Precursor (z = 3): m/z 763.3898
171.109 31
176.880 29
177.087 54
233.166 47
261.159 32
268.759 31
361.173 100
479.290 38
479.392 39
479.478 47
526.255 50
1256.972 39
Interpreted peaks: 177.09 (y2), 361.17 (y4), 261.16 (b2), 233.17 (a2), 526.26 (internal-PDIEA)
Potential peptides:
1. FLTIDIEPDIEALLSQEPSSA	60%
Observed mass: 2287.148 Da

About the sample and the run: Species: Sus scrofa. Recorded for this sample: material: vocal fold; treatment: decellularized. Digestion of the proteins employed trypsin. Spectrometer: Orbitrap Fusion.